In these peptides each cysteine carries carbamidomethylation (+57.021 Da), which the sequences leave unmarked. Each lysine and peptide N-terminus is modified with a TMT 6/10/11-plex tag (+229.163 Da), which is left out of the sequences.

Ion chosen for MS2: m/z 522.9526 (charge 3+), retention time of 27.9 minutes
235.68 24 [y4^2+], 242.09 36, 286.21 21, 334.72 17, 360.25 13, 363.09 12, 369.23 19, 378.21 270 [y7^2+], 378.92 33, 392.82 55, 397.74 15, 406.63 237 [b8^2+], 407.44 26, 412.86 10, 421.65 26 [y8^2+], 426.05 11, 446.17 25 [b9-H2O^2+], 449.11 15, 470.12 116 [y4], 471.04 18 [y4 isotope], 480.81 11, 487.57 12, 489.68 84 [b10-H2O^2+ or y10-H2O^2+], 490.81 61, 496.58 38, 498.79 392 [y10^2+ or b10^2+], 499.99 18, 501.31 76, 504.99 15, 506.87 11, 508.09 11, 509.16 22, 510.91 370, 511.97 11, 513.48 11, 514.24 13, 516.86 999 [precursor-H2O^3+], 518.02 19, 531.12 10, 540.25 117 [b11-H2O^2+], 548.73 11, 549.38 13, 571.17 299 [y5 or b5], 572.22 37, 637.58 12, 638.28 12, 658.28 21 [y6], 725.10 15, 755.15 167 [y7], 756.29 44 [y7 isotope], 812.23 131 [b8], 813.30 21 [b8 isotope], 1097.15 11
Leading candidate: GGVGAPGSPSTPPTR, probability 0.99
Chemical formula: C64[13C]4H112N19[15N]O22 | Monoisotopic mass: 1565.8365 Da | Precursor mass error: -0.3 ppm | Backbone bonds with an ion: 4 of 14 | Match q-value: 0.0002

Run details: The origin of the sample is Mus musculus. Proteolysis: trypsin. Fragmentation: CID. Expect fragment mass errors of up to 0.5 m/z.